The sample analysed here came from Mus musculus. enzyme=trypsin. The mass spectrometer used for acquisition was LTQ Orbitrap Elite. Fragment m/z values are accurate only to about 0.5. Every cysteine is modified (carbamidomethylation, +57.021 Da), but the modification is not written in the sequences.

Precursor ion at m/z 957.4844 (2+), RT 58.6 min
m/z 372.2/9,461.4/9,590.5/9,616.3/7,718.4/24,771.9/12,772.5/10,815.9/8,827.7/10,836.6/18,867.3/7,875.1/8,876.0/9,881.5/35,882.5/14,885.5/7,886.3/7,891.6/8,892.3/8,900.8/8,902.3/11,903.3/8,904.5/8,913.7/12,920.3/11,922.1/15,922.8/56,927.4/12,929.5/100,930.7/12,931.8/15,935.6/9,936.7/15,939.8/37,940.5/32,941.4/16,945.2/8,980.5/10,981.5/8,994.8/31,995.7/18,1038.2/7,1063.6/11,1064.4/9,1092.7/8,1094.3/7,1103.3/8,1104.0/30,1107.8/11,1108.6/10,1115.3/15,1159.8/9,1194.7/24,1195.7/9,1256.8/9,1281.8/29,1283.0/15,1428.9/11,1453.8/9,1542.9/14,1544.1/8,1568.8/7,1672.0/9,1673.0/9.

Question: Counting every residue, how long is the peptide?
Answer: Residues: 16.

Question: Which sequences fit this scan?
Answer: NQENFSSILYKENLSK (99%)

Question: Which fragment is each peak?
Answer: 461.4 is y4 | 590.5 is y5 | 718.4 is y6 | 881.5 is y7 | 994.8 is y8 | 1107.8 is y9 | 1194.7 is y10 | 1281.8 is y11 | 1428.9 is y12 | 1542.9 is y13 | 1672.0 is y14 | 836.6 is y14++ | 900.8 is y15++ | 372.2 is b3 | 920.3 is b8 | 1453.8 is b12 | 891.6 is y15-H2O++ | 616.3 is b5-NH3 | 882.5 is y7 13C | 995.7 is y8 13C | 1195.7 is y10 13C | 1283.0 is y11 13C | 1544.1 is y13 13C | 1673.0 is y14 13C

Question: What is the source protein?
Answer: Nebulin (Neb, A0A571BF58), residues 7028 to 7043.

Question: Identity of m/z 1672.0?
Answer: The peak at m/z 1672.0 is assigned to y14, which represents the last 14 residues (ENFSSILYKENLSK), charge 1+.